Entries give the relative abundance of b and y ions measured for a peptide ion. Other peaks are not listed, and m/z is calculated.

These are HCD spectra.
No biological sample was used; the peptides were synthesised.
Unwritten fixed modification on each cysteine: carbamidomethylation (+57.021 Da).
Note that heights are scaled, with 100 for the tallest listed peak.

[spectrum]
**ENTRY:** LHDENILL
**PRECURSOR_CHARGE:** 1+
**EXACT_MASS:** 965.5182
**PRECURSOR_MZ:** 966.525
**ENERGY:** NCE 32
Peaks
251.1503[49] = b2
366.1772[37] = b3
495.2198[30] = b4
609.2627[100] = b5
722.3468[84] = b6
835.4308[36] = b7
853.4414[13] = y7

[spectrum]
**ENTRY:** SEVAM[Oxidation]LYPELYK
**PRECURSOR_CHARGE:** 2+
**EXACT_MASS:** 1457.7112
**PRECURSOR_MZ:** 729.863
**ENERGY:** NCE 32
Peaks
147.1128[11] = y1
217.0819[100] = b2
310.1761[19] = y2
316.1503[35] = b3
387.1874[12] = b4
423.2602[14] = y3
534.2228[6] = b5
536.7728[5] = y8 2+
552.3028[4] = y4
572.2914[3] = y9 2+
621.8256[1] = y10 2+
647.3069[3] = b6
649.3555[81] = y5
810.3702[1] = b7
812.4189[40] = y6
925.5029[29] = y7
1072.5383[13] = y8
1143.5754[17] = y9
1242.6439[4] = y10

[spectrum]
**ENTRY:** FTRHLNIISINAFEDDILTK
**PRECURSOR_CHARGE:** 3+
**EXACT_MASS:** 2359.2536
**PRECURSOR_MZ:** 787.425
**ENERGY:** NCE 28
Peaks
147.1128[21] = y1
248.1605[11] = y2
361.2445[11] = y3
385.2088[37] = b6 2+
441.7509[100] = b7 2+
498.2929[53] = b8 2+
541.8089[63] = b9 2+
589.3555[26] = y5
655.3674[58] = b5
690.8909[47] = b12 2+
704.3825[11] = y6
769.4104[32] = b6
833.4251[32] = y7
882.4944[37] = b7
980.4935[58] = y8
995.5785[21] = b8
1051.5306[32] = y9
1165.5735[53] = y10
1195.6946[11] = b10
1365.6897[37] = y12

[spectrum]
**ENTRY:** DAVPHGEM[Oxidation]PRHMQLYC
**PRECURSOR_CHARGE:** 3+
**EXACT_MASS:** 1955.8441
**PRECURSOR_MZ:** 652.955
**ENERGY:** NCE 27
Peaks
179.0485[100] = y1
187.0713[39] = b2
286.1397[17] = b3
342.1118[52] = y2
383.1925[2] = b4
455.1959[5] = y3
520.2514[2] = b5
577.2729[5] = b6
583.2545[2] = y4
622.2855[6] = b11 2+
626.2752[2] = y9 2+
687.8057[10] = b12 2+
706.3155[2] = b7
719.3073[7] = y11 2+
751.8350[47] = b13 2+
787.8367[12] = y12 2+
808.3770[59] = b14 2+
836.3631[95] = y13 2+
851.3539[2] = y6
885.8973[3] = y14 2+
889.9087[29] = b15 2+
1437.6072[3] = y11

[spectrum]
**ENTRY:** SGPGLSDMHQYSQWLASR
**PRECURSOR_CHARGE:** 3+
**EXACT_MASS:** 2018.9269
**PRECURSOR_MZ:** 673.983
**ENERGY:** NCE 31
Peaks
145.0608[15] = b2
175.1190[16] = y1
223.6397[1] = y4 2+
242.1135[5] = b3
262.1510[14] = y2
299.1350[22] = b4
333.1881[38] = y3
412.2191[13] = b5
446.2722[42] = y4
614.2780[4] = b7
632.3515[53] = y5
638.3151[36] = y10 2+
703.8353[41] = y11 2+
760.4100[23] = y6
761.3488[11] = y12 2+
787.8383[3] = b14 2+
804.8648[80] = y13 2+
847.4421[63] = y7
861.4069[33] = y14 2+
889.9176[100] = y15 2+
938.4440[27] = y16 2+
966.9547[3] = y17 2+
1010.5054[80] = y8
1138.5640[58] = y9
1275.6229[13] = y10
1406.6633[3] = y11

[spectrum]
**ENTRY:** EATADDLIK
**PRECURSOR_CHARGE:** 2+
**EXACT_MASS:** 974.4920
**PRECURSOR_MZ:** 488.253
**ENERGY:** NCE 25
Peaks
147.1128[42] = y1
201.0870[17] = b2
260.1969[15] = y2
302.1347[2] = b3
337.6896[3] = y6 2+
373.2809[7] = y3
388.2134[69] = y7 2+
423.7320[2] = y8 2+
488.3079[43] = y4
603.3348[100] = y5
674.3719[73] = y6
775.4196[61] = y7
846.4567[4] = y8

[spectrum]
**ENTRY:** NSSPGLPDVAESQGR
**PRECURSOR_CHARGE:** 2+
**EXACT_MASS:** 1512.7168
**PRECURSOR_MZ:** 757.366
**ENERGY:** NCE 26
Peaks
202.0822[21] = b2
232.1404[2] = y2
289.1143[6] = b3
443.1885[3] = b5
447.2310[3] = y4
479.7331[7] = y9 2+
536.2751[2] = y10 2+
556.2725[11] = b6
576.2736[4] = y5
613.3122[79] = y12 2+
647.3107[8] = y6
656.8282[17] = y13 2+
746.3792[6] = y7
861.4061[2] = y8
958.4589[100] = y9
1071.5430[3] = y10
1128.5643[6] = y11
1225.6172[34] = y12
1312.6492[2] = y13

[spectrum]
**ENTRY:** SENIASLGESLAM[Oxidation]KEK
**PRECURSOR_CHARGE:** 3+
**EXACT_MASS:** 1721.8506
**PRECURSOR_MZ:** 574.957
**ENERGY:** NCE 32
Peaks
147.1128[12] = y1
217.0819[91] = b2
276.1554[6] = y2
331.1248[49] = b3
404.2504[9] = y3
411.7231[6] = y7 2+
444.2089[8] = b4
476.2444[3] = y8 2+
504.7552[26] = y9 2+
515.2460[2] = b5
551.2858[12] = y4
561.2972[29] = y10 2+
602.2780[1] = b6
604.8132[44] = y11 2+
622.3229[27] = y5
640.3317[100] = y12 2+
696.8738[19] = y13 2+
735.4069[10] = y6
753.8953[38] = y14 2+
818.4166[1] = y15 2+
822.4390[28] = y7
951.4816[10] = y8
1008.5031[55] = y9
1121.5870[11] = y10
1208.6191[18] = y11
1279.6562[16] = y12

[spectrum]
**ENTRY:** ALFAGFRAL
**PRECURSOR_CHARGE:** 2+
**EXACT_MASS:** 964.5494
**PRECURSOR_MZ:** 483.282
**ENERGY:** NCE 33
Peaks
185.1284[32] = b2
203.1390[1] = y2
332.1969[13] = b3
359.2401[3] = y3
391.2214[3] = y7 2+
506.3085[9] = y4
563.3300[97] = y5
634.3671[100] = y6
763.4250[2] = b7
781.4355[100] = y7
894.5196[1] = y8